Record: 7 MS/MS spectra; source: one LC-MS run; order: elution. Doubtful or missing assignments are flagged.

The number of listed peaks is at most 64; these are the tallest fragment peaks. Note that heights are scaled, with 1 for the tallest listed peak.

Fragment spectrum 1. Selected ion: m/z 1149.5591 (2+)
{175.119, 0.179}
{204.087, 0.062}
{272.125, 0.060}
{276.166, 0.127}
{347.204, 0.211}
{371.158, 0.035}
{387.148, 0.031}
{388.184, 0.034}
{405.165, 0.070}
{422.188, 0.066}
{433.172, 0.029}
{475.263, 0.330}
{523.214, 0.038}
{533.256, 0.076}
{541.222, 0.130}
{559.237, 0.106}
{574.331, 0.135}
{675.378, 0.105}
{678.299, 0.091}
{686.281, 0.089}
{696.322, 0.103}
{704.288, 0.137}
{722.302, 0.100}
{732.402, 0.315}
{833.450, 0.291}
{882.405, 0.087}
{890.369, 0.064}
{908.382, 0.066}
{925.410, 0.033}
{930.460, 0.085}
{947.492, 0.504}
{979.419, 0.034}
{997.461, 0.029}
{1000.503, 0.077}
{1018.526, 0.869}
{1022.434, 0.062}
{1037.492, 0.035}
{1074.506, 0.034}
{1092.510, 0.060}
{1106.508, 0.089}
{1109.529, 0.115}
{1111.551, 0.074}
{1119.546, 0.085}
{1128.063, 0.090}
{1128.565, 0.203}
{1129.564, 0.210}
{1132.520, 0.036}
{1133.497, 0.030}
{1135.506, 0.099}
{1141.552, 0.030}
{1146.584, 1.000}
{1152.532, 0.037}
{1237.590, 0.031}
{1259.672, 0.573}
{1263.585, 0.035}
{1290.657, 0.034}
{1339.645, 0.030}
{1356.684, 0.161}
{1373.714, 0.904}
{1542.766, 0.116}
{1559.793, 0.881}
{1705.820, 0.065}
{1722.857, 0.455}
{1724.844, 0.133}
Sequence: TSTDK[Carbamyl]YWNLQANTGTVQATR [0.90]
Bonds covered: 16 of 19; Order not shown by the fragments: T1-D4
Identified fragments:
{175.119, 0.179} (y1)
{204.087, 0.062} (unknown)
{272.125, 0.060} (b3-H2O)
{276.166, 0.127} (y2)
{347.204, 0.211} (y3)
{371.158, 0.035} (unknown)
{387.148, 0.031} (b4-H2O)
{388.184, 0.034} (internal-TDK[Carbamyl])
{405.165, 0.070} (b4)
{422.188, 0.066} (unknown)
{433.172, 0.029} (unknown)
{475.263, 0.330} (y4)
{523.214, 0.038} (unknown)
{533.256, 0.076} (unknown)
{541.222, 0.130} (unknown)
{559.237, 0.106} (b5-NH3)
{574.331, 0.135} (y5)
{675.378, 0.105} (y6)
{678.299, 0.091} (unknown)
{686.281, 0.089} (unknown)
{696.322, 0.103} (unknown)
{704.288, 0.137} (unknown)
{722.302, 0.100} (b6-NH3)
{732.402, 0.315} (y7)
{833.450, 0.291} (y8)
{882.405, 0.087} (unknown)
{890.369, 0.064} (unknown)
{908.382, 0.066} (b7-NH3)
{925.410, 0.033} (b7)
{930.460, 0.085} (y9-NH3)
{947.492, 0.504} (y9)
{979.419, 0.034} (unknown)
{997.461, 0.029} (unknown)
{1000.503, 0.077} (unknown)
{1018.526, 0.869} (y10)
{1022.434, 0.062} (unknown)
{1037.492, 0.035} (unknown)
{1074.506, 0.034} (unknown)
{1092.510, 0.060} (unknown)
{1106.508, 0.089} (unknown)
{1109.529, 0.115} (unknown)
{1111.551, 0.074} (unknown)
{1119.546, 0.085} (unknown)
{1128.063, 0.090} (unknown)
{1128.565, 0.203} (unknown)
{1129.564, 0.210} (y11-NH3)
{1132.520, 0.036} (unknown)
{1133.497, 0.030} (unknown)
{1135.506, 0.099} (b9-NH3)
{1141.552, 0.030} (unknown)
{1146.584, 1.000} (y11)
{1152.532, 0.037} (b9)
{1237.590, 0.031} (unknown)
{1259.672, 0.573} (y12)
{1263.585, 0.035} (unknown)
{1290.657, 0.034} (unknown)
{1339.645, 0.030} (unknown)
{1356.684, 0.161} (y13-NH3)
{1373.714, 0.904} (y13)
{1542.766, 0.116} (y14-NH3)
{1559.793, 0.881} (y14)
{1705.820, 0.065} (y15-NH3)
{1722.857, 0.455} (y15)
{1724.844, 0.133} (unknown)

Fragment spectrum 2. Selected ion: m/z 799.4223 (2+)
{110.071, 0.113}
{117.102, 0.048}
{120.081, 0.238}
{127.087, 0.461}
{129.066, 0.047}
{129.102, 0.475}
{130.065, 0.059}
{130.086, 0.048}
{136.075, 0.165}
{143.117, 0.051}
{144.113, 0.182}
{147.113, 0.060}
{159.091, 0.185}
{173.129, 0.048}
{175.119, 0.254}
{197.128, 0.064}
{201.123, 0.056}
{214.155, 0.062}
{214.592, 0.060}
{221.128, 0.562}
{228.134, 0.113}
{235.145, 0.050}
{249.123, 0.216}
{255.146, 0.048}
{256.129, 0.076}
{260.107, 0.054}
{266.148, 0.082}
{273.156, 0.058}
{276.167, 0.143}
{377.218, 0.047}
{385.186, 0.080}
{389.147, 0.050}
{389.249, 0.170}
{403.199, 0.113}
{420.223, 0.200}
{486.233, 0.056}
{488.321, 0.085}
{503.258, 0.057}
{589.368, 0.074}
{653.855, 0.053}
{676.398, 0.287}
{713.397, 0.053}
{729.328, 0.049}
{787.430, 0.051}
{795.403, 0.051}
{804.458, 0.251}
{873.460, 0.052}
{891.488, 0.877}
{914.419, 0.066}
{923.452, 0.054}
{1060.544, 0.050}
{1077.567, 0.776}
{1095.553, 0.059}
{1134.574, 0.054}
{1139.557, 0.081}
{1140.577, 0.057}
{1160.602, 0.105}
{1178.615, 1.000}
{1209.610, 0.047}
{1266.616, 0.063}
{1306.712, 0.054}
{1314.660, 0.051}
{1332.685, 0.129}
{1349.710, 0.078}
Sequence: TFK[Carbamyl]TWSQSTVLTR [0.90]
Bonds covered: 11 of 12; Order not shown by the fragments: T1-F2
Identified fragments:
{110.071, 0.113} (unknown)
{117.102, 0.048} (unknown)
{120.081, 0.238} (Imm-F)
{127.087, 0.461} (unknown)
{129.066, 0.047} (unknown)
{129.102, 0.475} (unknown)
{130.065, 0.059} (unknown)
{130.086, 0.048} (unknown)
{136.075, 0.165} (unknown)
{143.117, 0.051} (unknown)
{144.113, 0.182} (unknown)
{147.113, 0.060} (unknown)
{159.091, 0.185} (Imm-W)
{173.129, 0.048} (internal-TV-CO)
{175.119, 0.254} (y1)
{197.128, 0.064} (unknown)
{201.123, 0.056} (internal-TV)
{214.155, 0.062} (unknown)
{214.592, 0.060} (unknown)
{221.128, 0.562} (a2)
{228.134, 0.113} (unknown)
{235.145, 0.050} (unknown)
{249.123, 0.216} (b2)
{255.146, 0.048} (internal-K[Carbamyl]T-H2O)
{256.129, 0.076} (unknown)
{260.107, 0.054} (unknown)
{266.148, 0.082} (unknown)
{273.156, 0.058} (internal-K[Carbamyl]T)
{276.167, 0.143} (y2)
{377.218, 0.047} (unknown)
{385.186, 0.080} (unknown)
{389.147, 0.050} (unknown)
{389.249, 0.170} (y3)
{403.199, 0.113} (b3-NH3)
{420.223, 0.200} (b3)
{486.233, 0.056} (unknown)
{488.321, 0.085} (y4)
{503.258, 0.057} (b4-H2O)
{589.368, 0.074} (y5)
{653.855, 0.053} (unknown)
{676.398, 0.287} (y6)
{713.397, 0.053} (unknown)
{729.328, 0.049} (unknown)
{787.430, 0.051} (y7-NH3)
{795.403, 0.051} (unknown)
{804.458, 0.251} (y7)
{873.460, 0.052} (unknown)
{891.488, 0.877} (y8)
{914.419, 0.066} (unknown)
{923.452, 0.054} (unknown)
{1060.544, 0.050} (y9-NH3)
{1077.567, 0.776} (y9)
{1095.553, 0.059} (unknown)
{1134.574, 0.054} (unknown)
{1139.557, 0.081} (unknown)
{1140.577, 0.057} (unknown)
{1160.602, 0.105} (y10-H2O)
{1178.615, 1.000} (y10)
{1209.610, 0.047} (unknown)
{1266.616, 0.063} (unknown)
{1306.712, 0.054} (unknown)
{1314.660, 0.051} (unknown)
{1332.685, 0.129} (y11-NH3)
{1349.710, 0.078} (y11)

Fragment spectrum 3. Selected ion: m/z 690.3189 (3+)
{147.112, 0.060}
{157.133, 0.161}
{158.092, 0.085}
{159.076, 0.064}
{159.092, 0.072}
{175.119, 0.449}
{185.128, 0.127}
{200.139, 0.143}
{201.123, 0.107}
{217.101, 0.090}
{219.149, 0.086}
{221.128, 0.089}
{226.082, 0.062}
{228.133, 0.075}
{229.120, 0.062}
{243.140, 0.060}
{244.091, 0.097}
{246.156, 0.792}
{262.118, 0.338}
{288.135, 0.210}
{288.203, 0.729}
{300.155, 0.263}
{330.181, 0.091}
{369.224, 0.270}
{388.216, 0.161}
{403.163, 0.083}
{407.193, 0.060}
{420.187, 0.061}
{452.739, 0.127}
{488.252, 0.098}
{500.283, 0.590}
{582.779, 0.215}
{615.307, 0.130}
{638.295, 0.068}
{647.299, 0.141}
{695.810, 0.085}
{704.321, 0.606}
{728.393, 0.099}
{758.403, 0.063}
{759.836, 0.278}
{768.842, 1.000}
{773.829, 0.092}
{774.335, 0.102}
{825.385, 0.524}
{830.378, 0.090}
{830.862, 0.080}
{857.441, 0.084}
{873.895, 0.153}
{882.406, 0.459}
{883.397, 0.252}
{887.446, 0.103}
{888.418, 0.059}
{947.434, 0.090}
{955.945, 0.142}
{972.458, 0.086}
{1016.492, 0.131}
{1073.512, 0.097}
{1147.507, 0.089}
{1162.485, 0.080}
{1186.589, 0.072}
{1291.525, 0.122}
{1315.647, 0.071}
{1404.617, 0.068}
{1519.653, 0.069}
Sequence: not identified

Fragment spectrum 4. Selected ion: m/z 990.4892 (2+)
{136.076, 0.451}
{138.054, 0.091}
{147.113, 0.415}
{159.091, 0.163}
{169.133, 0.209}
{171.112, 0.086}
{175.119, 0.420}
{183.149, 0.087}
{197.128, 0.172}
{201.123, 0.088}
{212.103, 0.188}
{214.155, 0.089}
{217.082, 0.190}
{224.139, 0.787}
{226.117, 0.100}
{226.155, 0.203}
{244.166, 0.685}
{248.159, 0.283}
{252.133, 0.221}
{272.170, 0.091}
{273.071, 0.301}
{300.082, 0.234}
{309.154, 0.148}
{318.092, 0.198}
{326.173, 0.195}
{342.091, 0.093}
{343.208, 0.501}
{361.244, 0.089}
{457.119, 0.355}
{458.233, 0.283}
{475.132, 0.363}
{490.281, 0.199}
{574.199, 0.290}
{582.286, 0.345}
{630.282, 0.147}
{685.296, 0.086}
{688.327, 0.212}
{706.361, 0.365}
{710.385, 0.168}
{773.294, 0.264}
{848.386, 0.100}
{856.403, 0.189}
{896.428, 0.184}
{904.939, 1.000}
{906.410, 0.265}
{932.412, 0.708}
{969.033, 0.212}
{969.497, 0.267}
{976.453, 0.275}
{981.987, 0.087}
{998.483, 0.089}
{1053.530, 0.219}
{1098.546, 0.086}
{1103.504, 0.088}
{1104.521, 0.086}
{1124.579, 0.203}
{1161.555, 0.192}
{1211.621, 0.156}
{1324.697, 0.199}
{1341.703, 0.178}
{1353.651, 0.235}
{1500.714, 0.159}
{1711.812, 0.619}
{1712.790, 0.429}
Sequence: K[Carbamyl]PPNFNDASFISEEITK [0.85]
Bonds covered: 11 of 16; Order not shown by the fragments: P3-N4, N6-D7, S9-I11, S12-E13
Identified fragments:
{136.076, 0.451} (unknown)
{138.054, 0.091} (unknown)
{147.113, 0.415} (y1)
{159.091, 0.163} (unknown)
{169.133, 0.209} (unknown)
{171.112, 0.086} (unknown)
{175.119, 0.420} (unknown)
{183.149, 0.087} (unknown)
{197.128, 0.172} (unknown)
{201.123, 0.088} (unknown)
{212.103, 0.188} (unknown)
{214.155, 0.089} (unknown)
{217.082, 0.190} (unknown)
{224.139, 0.787} (unknown)
{226.117, 0.100} (unknown)
{226.155, 0.203} (unknown)
{244.166, 0.685} (unknown)
{248.159, 0.283} (y2)
{252.133, 0.221} (b2-NH3)
{272.170, 0.091} (unknown)
{273.071, 0.301} (unknown)
{300.082, 0.234} (unknown)
{309.154, 0.148} (internal-PPN)
{318.092, 0.198} (unknown)
{326.173, 0.195} (unknown)
{342.091, 0.093} (unknown)
{343.208, 0.501} (unknown)
{361.244, 0.089} (y3)
{457.119, 0.355} (unknown)
{458.233, 0.283} (unknown)
{475.132, 0.363} (unknown)
{490.281, 0.199} (y4)
{574.199, 0.290} (unknown)
{582.286, 0.345} (unknown)
{630.282, 0.147} (unknown)
{685.296, 0.086} (internal-PPNFND)
{688.327, 0.212} (unknown)
{706.361, 0.365} (y6)
{710.385, 0.168} (unknown)
{773.294, 0.264} (unknown)
{848.386, 0.100} (unknown)
{856.403, 0.189} (b7)
{896.428, 0.184} (y16-NH3 2+)
{904.939, 1.000} (y16 2+)
{906.410, 0.265} (unknown)
{932.412, 0.708} (unknown)
{969.033, 0.212} (unknown)
{969.497, 0.267} (unknown)
{976.453, 0.275} (unknown)
{981.987, 0.087} (precursor-NH3 2+)
{998.483, 0.089} (unknown)
{1053.530, 0.219} (y9)
{1098.546, 0.086} (unknown)
{1103.504, 0.088} (unknown)
{1104.521, 0.086} (unknown)
{1124.579, 0.203} (y10)
{1161.555, 0.192} (unknown)
{1211.621, 0.156} (unknown)
{1324.697, 0.199} (unknown)
{1341.703, 0.178} (unknown)
{1353.651, 0.235} (y12)
{1500.714, 0.159} (y13)
{1711.812, 0.619} (y15)
{1712.790, 0.429} (unknown)

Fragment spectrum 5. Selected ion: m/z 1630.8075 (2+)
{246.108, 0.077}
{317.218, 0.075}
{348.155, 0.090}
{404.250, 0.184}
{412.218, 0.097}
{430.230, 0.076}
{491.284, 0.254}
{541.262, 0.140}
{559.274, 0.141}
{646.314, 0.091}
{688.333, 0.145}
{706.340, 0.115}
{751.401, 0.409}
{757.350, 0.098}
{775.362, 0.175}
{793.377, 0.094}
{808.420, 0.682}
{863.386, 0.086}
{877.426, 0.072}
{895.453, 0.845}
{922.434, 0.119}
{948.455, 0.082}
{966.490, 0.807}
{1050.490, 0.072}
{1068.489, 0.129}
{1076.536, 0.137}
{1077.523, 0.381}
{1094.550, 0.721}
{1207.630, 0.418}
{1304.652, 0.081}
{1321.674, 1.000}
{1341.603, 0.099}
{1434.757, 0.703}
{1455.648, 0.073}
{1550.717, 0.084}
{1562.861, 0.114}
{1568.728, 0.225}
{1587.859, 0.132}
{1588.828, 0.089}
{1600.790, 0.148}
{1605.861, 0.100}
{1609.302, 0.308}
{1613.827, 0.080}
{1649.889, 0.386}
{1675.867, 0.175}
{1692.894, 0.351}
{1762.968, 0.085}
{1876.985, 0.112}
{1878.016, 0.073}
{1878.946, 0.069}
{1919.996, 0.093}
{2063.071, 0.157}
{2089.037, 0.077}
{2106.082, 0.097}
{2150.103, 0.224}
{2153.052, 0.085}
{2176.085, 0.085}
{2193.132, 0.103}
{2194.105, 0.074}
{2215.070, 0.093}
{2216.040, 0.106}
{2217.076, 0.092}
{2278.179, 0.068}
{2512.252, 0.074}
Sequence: TGSLAEFSFQSGENISK[Carbamyl]LNIQASGPYSSVAK [0.90]
Bonds covered: 22 of 30; Order not shown by the fragments: T1-S3, L4-A5, F9-Q10, G12-E13, P25-Y26, V29-K31
Identified fragments:
{246.108, 0.077} (b3)
{317.218, 0.075} (y3)
{348.155, 0.090} (internal-AEF)
{404.250, 0.184} (y4)
{412.218, 0.097} (b5-H2O)
{430.230, 0.076} (b5)
{491.284, 0.254} (y5)
{541.262, 0.140} (b6-H2O)
{559.274, 0.141} (b6)
{646.314, 0.091} (unknown)
{688.333, 0.145} (b7-H2O)
{706.340, 0.115} (b7)
{751.401, 0.409} (y7)
{757.350, 0.098} (unknown)
{775.362, 0.175} (b8-H2O)
{793.377, 0.094} (b8)
{808.420, 0.682} (y8)
{863.386, 0.086} (unknown)
{877.426, 0.072} (unknown)
{895.453, 0.845} (y9)
{922.434, 0.119} (b9-H2O)
{948.455, 0.082} (unknown)
{966.490, 0.807} (y10)
{1050.490, 0.072} (b10-H2O)
{1068.489, 0.129} (b10)
{1076.536, 0.137} (y11-H2O)
{1077.523, 0.381} (y11-NH3)
{1094.550, 0.721} (y11)
{1207.630, 0.418} (y12)
{1304.652, 0.081} (y13-NH3)
{1321.674, 1.000} (y13)
{1341.603, 0.099} (b13)
{1434.757, 0.703} (y14)
{1455.648, 0.073} (b14)
{1550.717, 0.084} (b15-H2O)
{1562.861, 0.114} (unknown)
{1568.728, 0.225} (b15)
{1587.859, 0.132} (y15-H2O)
{1588.828, 0.089} (y15-NH3)
{1600.790, 0.148} (unknown)
{1605.861, 0.100} (y15)
{1609.302, 0.308} (unknown)
{1613.827, 0.080} (unknown)
{1649.889, 0.386} (unknown)
{1675.867, 0.175} (y16-NH3)
{1692.894, 0.351} (y16)
{1762.968, 0.085} (unknown)
{1876.985, 0.112} (unknown)
{1878.016, 0.073} (unknown)
{1878.946, 0.069} (unknown)
{1919.996, 0.093} (y18)
{2063.071, 0.157} (unknown)
{2089.037, 0.077} (y20-NH3)
{2106.082, 0.097} (y20)
{2150.103, 0.224} (unknown)
{2153.052, 0.085} (unknown)
{2176.085, 0.085} (y21-NH3)
{2193.132, 0.103} (y21)
{2194.105, 0.074} (unknown)
{2215.070, 0.093} (unknown)
{2216.040, 0.106} (unknown)
{2217.076, 0.092} (unknown)
{2278.179, 0.068} (unknown)
{2512.252, 0.074} (unknown)

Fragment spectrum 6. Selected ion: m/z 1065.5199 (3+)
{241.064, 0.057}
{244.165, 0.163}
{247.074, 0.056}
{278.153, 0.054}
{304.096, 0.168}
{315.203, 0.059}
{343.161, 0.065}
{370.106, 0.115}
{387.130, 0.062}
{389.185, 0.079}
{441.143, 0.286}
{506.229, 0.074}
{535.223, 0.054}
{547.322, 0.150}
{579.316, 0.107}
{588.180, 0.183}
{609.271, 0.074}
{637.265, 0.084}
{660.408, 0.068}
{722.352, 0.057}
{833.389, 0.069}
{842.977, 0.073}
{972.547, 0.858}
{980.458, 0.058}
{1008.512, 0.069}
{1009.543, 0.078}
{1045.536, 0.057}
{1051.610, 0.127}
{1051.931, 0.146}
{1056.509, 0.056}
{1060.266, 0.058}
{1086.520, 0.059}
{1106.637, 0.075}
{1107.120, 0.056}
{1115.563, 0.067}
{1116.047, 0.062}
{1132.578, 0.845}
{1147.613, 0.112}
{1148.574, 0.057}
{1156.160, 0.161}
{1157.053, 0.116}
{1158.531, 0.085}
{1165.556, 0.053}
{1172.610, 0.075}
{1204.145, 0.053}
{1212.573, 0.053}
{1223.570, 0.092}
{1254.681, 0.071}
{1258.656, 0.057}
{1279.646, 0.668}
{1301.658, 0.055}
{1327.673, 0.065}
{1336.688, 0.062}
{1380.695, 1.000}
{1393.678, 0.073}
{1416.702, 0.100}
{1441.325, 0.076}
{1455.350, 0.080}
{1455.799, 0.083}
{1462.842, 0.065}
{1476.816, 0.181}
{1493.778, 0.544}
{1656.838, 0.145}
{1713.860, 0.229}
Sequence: VNFTEEEISAMRQELDKYGIQMPTFSK at M+3 [0.35] or VN[Deamidated]FTEEEISAMRQELDKYGIQMPTFSK at M+2 [0.15]
Identified fragments (first sequence):
{241.064, 0.057} (unknown)
{244.165, 0.163} (unknown)
{247.074, 0.056} (unknown)
{278.153, 0.054} (unknown)
{304.096, 0.168} (unknown)
{315.203, 0.059} (unknown)
{343.161, 0.065} (unknown)
{370.106, 0.115} (unknown)
{387.130, 0.062} (unknown)
{389.185, 0.079} (unknown)
{441.143, 0.286} (unknown)
{506.229, 0.074} (unknown)
{535.223, 0.054} (unknown)
{547.322, 0.150} (unknown)
{579.316, 0.107} (y5)
{588.180, 0.183} (unknown)
{609.271, 0.074} (unknown)
{637.265, 0.084} (unknown)
{660.408, 0.068} (unknown)
{722.352, 0.057} (unknown)
{833.389, 0.069} (unknown)
{842.977, 0.073} (unknown)
{972.547, 0.858} (unknown)
{980.458, 0.058} (unknown)
{1008.512, 0.069} (y9)
{1009.543, 0.078} (unknown)
{1045.536, 0.057} (unknown)
{1051.610, 0.127} (unknown)
{1051.931, 0.146} (unknown)
{1056.509, 0.056} (unknown)
{1060.266, 0.058} (unknown)
{1086.520, 0.059} (unknown)
{1106.637, 0.075} (unknown)
{1107.120, 0.056} (unknown)
{1115.563, 0.067} (y19 2+)
{1116.047, 0.062} (unknown)
{1132.578, 0.845} (unknown)
{1147.613, 0.112} (unknown)
{1148.574, 0.057} (unknown)
{1156.160, 0.161} (unknown)
{1157.053, 0.116} (unknown)
{1158.531, 0.085} (unknown)
{1165.556, 0.053} (unknown)
{1172.610, 0.075} (unknown)
{1204.145, 0.053} (unknown)
{1212.573, 0.053} (unknown)
{1223.570, 0.092} (unknown)
{1254.681, 0.071} (unknown)
{1258.656, 0.057} (unknown)
{1279.646, 0.668} (unknown)
{1301.658, 0.055} (unknown)
{1327.673, 0.065} (unknown)
{1336.688, 0.062} (unknown)
{1380.695, 1.000} (unknown)
{1393.678, 0.073} (unknown)
{1416.702, 0.100} (unknown)
{1441.325, 0.076} (unknown)
{1455.350, 0.080} (unknown)
{1455.799, 0.083} (unknown)
{1462.842, 0.065} (unknown)
{1476.816, 0.181} (unknown)
{1493.778, 0.544} (unknown)
{1656.838, 0.145} (y14)
{1713.860, 0.229} (unknown)

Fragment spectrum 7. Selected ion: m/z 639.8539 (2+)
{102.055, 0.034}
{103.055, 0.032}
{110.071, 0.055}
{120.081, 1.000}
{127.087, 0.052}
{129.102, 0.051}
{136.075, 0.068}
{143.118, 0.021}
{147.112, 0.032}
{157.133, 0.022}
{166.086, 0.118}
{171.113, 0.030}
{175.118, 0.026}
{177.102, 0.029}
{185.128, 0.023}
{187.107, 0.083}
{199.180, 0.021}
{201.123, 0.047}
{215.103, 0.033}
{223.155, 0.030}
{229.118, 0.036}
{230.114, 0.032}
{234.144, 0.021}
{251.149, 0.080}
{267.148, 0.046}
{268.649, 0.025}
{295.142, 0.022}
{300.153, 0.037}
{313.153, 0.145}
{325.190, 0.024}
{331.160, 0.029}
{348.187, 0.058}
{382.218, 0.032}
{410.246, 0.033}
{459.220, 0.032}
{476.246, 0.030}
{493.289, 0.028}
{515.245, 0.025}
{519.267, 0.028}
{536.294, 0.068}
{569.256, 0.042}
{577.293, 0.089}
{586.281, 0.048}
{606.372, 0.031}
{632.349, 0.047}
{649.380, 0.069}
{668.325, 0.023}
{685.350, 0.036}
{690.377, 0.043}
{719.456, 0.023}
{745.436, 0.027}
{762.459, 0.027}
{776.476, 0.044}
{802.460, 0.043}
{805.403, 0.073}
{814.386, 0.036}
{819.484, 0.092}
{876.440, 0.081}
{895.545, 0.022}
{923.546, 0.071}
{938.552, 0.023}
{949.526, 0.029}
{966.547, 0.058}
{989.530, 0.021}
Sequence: HLGGK[Carbamyl]ILGFFF [0.90]
Bonds covered: 7 of 10; Order not shown by the fragments: H1-L2, G3-K5
Identified fragments:
{102.055, 0.034} (unknown)
{103.055, 0.032} (unknown)
{110.071, 0.055} (Imm-H)
{120.081, 1.000} (Imm-F)
{127.087, 0.052} (unknown)
{129.102, 0.051} (unknown)
{136.075, 0.068} (unknown)
{143.118, 0.021} (internal-LG-CO)
{147.112, 0.032} (unknown)
{157.133, 0.022} (unknown)
{166.086, 0.118} (y1)
{171.113, 0.030} (internal-LG)
{175.118, 0.026} (unknown)
{177.102, 0.029} (unknown)
{185.128, 0.023} (unknown)
{187.107, 0.083} (unknown)
{199.180, 0.021} (unknown)
{201.123, 0.047} (unknown)
{215.103, 0.033} (unknown)
{223.155, 0.030} (a2)
{229.118, 0.036} (unknown)
{230.114, 0.032} (unknown)
{234.144, 0.021} (unknown)
{251.149, 0.080} (b2)
{267.148, 0.046} (unknown)
{268.649, 0.025} (b5 2+)
{295.142, 0.022} (y2-H2O)
{300.153, 0.037} (unknown)
{313.153, 0.145} (y2)
{325.190, 0.024} (b6 2+)
{331.160, 0.029} (unknown)
{348.187, 0.058} (unknown)
{382.218, 0.032} (unknown)
{410.246, 0.033} (b8 2+)
{459.220, 0.032} (unknown)
{476.246, 0.030} (unknown)
{493.289, 0.028} (unknown)
{515.245, 0.025} (unknown)
{519.267, 0.028} (b5-NH3)
{536.294, 0.068} (b5)
{569.256, 0.042} (unknown)
{577.293, 0.089} (unknown)
{586.281, 0.048} (unknown)
{606.372, 0.031} (unknown)
{632.349, 0.047} (b6-NH3)
{649.380, 0.069} (b6)
{668.325, 0.023} (unknown)
{685.350, 0.036} (unknown)
{690.377, 0.043} (unknown)
{719.456, 0.023} (unknown)
{745.436, 0.027} (b7-NH3)
{762.459, 0.027} (b7)
{776.476, 0.044} (unknown)
{802.460, 0.043} (b8-NH3)
{805.403, 0.073} (unknown)
{814.386, 0.036} (unknown)
{819.484, 0.092} (b8)
{876.440, 0.081} (unknown)
{895.545, 0.022} (unknown)
{923.546, 0.071} (unknown)
{938.552, 0.023} (a9)
{949.526, 0.029} (b9-NH3)
{966.547, 0.058} (b9)
{989.530, 0.021} (unknown)

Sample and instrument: Taxon: Dreissena polymorpha. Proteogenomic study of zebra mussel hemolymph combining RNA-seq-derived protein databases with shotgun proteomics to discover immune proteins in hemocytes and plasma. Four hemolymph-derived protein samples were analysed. For digestion, trypsin was used. The data come from Q Exactive.